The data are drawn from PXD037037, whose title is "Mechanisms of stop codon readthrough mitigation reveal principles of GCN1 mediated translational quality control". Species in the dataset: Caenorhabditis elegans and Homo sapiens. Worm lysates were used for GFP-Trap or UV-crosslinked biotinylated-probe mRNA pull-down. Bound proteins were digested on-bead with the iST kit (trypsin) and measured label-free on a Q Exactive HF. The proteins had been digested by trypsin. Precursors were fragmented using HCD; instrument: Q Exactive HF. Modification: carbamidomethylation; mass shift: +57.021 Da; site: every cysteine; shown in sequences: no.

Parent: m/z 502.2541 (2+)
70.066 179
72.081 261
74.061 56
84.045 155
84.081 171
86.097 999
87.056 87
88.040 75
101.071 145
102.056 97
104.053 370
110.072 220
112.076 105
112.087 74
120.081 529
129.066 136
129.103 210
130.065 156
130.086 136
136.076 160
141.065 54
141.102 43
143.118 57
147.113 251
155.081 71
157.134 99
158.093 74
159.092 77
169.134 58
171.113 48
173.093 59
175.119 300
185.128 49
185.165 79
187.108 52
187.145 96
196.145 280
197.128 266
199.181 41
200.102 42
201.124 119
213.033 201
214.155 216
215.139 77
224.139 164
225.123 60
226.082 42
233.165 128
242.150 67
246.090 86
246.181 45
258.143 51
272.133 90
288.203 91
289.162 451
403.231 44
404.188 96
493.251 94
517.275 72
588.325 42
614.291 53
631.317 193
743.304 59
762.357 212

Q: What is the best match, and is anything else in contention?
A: QLMNIDNR
Confidence in the match: 99%
Also possible: none

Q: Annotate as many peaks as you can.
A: {"Imm-Q-NH3": 84.045, "Imm-L/I": 86.097, "Imm-N": 87.056, "Imm-D": 88.040, "a1": 101.071, "Imm-M": 104.053, "Imm-R-NH3": 112.087, "y1-NH3": 158.093, "y1": 175.119, "a2": 214.155, "b2-H2O": 224.139, "b2-NH3": 225.123, "b2": 242.150, "y2-NH3": 272.133, "y2": 289.162, "y3": 404.188, "precursor-H2O 2+": 493.251, "y4": 517.275, "y5-NH3": 614.291, "y5": 631.317, "y6": 762.357}